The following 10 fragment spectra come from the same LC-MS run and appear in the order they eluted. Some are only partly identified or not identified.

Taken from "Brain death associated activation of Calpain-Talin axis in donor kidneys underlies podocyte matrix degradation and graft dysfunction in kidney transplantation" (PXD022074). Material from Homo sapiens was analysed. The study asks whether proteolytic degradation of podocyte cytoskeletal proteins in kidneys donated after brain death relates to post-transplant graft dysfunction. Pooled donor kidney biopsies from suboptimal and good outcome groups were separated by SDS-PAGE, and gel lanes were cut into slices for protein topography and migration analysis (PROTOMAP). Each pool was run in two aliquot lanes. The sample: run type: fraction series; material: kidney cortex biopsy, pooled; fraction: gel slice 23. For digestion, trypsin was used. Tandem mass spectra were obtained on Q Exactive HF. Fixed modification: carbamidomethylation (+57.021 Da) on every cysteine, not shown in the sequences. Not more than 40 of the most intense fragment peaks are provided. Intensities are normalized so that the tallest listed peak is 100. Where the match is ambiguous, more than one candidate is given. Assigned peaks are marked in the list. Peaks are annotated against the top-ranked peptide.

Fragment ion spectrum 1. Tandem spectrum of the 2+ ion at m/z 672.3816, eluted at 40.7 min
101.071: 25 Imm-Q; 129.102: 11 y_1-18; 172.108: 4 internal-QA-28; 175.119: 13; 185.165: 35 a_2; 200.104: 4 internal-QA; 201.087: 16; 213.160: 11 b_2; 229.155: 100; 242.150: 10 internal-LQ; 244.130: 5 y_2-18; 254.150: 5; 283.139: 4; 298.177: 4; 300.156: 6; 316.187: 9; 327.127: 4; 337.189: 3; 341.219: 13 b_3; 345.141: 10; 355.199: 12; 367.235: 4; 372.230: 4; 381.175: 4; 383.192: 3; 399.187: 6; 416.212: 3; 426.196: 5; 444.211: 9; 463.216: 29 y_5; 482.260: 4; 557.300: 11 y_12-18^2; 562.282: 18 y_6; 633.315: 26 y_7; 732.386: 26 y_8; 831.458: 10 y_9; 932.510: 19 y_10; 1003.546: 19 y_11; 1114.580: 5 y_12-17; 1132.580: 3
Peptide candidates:
#1 VLQATVVAVGSGS[Formyl]K, probability 0.70
#2 VLQATVVAVGS[Formyl]GSK, probability 0.20
The fragments leave the site open.

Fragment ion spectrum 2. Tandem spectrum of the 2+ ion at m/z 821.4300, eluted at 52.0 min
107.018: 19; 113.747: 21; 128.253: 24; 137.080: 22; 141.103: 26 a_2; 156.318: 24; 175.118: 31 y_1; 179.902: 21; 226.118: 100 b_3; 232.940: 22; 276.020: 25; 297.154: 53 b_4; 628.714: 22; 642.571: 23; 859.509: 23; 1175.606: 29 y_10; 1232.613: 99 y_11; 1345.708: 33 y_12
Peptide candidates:
#1 APGAIGPYS[Formyl]QAVLVDR, probability 0.35
#2 none of these, probability 0.65

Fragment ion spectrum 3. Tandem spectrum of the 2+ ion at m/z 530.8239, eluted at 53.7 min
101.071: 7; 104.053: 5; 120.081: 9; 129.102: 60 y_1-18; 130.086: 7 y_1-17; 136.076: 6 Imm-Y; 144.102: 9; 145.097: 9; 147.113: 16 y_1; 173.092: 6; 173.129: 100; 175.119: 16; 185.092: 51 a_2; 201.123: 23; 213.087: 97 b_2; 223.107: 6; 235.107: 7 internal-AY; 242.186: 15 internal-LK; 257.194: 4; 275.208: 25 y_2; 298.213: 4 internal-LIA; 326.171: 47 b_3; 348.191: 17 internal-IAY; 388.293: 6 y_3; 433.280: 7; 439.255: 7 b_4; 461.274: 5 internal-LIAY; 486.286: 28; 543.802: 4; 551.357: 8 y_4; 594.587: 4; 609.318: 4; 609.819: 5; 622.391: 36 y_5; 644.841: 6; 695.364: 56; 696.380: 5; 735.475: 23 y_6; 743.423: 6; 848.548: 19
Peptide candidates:
#1 [Delta:H(2)C(2)]-ADLIAYLKK, probability 0.85
#2 none of these, probability 0.15

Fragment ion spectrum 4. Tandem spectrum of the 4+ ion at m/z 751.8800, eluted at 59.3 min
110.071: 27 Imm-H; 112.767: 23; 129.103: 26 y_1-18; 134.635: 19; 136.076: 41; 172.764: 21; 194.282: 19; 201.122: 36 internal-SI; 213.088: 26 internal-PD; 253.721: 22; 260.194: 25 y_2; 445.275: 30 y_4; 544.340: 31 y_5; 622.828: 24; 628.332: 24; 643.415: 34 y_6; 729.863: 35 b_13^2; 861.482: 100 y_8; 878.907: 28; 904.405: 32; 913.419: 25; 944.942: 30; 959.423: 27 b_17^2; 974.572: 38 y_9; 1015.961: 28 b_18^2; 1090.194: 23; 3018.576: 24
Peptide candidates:
#1 IQ[Deamidated]HSITAQDHQPTPDSCIISMVVGQLK, probability 0.30
#2 IQHSITAQDHQ[Deamidated]PTPDSCIISMVVGQLK, probability 0.25
#3 IQHSITAQ[Deamidated]DHQPTPDSCIISMVVGQLK, probability 0.25
#4 none of these, probability 0.20
The fragments leave the site open.

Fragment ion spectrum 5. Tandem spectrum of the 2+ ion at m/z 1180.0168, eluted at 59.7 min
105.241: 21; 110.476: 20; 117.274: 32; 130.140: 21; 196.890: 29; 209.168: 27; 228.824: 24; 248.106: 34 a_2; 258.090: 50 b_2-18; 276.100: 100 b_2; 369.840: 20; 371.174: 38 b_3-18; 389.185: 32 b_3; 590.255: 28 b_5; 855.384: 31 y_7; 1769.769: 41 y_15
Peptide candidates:
#1 [Carbamyl]-MTLSNPSELDELMSEEAYEK, probability 0.40
#2 none of these, probability 0.60

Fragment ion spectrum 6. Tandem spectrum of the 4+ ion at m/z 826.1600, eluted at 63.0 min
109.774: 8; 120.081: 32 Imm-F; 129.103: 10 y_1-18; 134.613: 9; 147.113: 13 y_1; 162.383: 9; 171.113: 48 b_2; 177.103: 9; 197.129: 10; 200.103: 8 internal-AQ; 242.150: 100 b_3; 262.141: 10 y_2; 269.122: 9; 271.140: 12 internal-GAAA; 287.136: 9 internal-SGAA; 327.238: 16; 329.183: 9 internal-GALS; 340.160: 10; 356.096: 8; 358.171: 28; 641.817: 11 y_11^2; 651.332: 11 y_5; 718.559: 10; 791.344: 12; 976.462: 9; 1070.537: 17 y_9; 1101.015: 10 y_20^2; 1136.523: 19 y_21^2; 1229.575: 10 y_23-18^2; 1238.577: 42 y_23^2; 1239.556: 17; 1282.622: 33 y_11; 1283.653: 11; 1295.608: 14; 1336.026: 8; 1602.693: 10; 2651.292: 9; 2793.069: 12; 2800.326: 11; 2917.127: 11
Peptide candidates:
#1 LGALSGAAALGFASYGAHGAQFPDAYGKELFDK as its M+1 isotope, probability 0.70
#2 LGALSGAAALGFASYGAHGAQ[Deamidated]FPDAYGKELFDK, probability 0.05
#3 none of these, probability 0.25
Either deamidation, or the instrument picked a heavier isotope.

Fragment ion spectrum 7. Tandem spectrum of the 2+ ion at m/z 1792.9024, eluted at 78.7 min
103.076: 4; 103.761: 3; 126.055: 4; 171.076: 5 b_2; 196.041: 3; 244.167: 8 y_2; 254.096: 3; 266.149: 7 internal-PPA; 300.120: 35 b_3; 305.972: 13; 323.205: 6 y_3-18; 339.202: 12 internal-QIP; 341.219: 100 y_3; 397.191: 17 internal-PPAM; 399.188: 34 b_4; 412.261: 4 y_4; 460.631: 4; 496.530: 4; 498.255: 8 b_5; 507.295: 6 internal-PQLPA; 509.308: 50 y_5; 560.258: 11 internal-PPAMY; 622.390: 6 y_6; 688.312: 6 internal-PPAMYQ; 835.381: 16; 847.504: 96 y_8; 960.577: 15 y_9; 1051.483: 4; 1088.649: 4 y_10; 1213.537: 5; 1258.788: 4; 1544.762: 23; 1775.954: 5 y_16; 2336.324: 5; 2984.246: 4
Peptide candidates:
#1 [Acetyl]-AGEVVPPAMYQFSQYVCQQTGLQIPQLPAPPK, probability 0.35
#2 none of these, probability 0.65

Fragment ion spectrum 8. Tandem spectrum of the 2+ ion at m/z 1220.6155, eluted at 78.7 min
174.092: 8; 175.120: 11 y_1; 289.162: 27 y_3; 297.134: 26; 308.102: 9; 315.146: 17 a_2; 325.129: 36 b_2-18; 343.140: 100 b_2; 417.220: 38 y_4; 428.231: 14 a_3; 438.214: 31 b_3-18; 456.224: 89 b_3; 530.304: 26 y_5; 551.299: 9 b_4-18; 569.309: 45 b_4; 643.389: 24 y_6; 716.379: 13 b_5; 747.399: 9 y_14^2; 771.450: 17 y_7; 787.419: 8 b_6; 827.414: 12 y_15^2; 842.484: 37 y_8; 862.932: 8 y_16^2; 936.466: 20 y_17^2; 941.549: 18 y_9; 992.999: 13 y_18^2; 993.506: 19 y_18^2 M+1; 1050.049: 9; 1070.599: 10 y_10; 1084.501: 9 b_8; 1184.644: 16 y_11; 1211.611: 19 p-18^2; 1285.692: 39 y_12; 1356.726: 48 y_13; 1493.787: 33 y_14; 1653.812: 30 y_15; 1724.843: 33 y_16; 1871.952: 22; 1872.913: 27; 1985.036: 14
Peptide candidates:
#1 [Acetyl]-NWLLFACHATNEVAQLIQGGR, probability 0.90

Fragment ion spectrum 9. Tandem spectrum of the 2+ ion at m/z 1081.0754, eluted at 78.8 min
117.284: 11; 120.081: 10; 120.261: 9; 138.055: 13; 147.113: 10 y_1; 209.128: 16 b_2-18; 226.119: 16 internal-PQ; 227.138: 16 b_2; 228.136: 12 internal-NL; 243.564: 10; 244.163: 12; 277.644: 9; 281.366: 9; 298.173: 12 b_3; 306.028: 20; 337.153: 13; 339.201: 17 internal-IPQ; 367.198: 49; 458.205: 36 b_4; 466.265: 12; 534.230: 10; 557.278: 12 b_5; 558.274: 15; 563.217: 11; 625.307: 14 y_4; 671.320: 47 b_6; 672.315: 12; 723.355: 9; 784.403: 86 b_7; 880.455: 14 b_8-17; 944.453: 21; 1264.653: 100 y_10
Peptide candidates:
#1 [Acetyl]-LAACVNLIPQITSIYEWK, probability 0.90

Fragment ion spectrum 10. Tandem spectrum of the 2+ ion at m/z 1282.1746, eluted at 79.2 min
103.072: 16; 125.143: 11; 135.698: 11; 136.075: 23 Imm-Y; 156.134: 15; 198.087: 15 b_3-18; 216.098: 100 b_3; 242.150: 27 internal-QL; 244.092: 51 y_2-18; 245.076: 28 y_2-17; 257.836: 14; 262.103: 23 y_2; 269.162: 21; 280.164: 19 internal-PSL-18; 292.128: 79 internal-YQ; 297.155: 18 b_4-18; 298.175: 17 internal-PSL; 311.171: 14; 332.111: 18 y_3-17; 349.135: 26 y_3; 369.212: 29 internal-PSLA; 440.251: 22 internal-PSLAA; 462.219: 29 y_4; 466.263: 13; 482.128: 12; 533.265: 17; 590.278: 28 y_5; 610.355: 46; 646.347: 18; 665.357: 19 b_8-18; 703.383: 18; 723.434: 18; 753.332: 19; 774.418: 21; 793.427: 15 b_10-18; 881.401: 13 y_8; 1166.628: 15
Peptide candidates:
#1 AGSVPSLAAGLLFGSLAGLGAYQLSQD, probability 0.90
Peptide ends: one end was not made by the enzyme